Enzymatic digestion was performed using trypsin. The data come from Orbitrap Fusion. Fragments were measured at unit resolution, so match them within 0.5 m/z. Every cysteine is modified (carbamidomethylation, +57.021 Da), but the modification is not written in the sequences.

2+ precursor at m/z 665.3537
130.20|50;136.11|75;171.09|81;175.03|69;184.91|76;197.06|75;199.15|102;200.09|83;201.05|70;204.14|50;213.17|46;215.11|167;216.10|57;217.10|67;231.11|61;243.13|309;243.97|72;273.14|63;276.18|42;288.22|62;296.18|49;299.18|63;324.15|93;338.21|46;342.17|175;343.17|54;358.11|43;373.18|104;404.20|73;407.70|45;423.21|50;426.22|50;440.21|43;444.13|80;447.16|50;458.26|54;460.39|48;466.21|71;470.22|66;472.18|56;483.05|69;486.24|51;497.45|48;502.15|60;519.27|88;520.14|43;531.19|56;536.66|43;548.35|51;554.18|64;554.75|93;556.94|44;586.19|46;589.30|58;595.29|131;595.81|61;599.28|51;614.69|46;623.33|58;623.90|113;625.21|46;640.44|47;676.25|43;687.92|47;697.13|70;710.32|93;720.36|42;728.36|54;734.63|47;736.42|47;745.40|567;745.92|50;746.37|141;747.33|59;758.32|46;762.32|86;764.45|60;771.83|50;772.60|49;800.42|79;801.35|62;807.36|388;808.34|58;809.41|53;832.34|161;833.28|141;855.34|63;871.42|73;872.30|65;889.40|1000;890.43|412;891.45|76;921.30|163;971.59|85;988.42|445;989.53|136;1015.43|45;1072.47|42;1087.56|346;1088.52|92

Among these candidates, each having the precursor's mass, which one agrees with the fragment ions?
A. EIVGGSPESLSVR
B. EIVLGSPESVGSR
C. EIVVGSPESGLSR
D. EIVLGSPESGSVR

C. How many b and y ions does each candidate match? 7 for A, 6 for B, 10 for C and 6 for D.

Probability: 99%
Fragment matches: 175.03: y1 | 215.11: a2 | 243.13: b2 | 324.15: b3-H2O | 342.17: b3 | 373.18: y7++ | 423.21: b4-H2O | 470.22: a5 | 519.27: y5 | 728.36: y7-NH3 | 745.40: y7 | 832.34: y8 | 871.42: y9-H2O | 889.40: y9 | 890.43: y9 isotope | 988.42: y10 | 989.53: y10 isotope | 1087.56: y11 | 1088.52: y11 isotope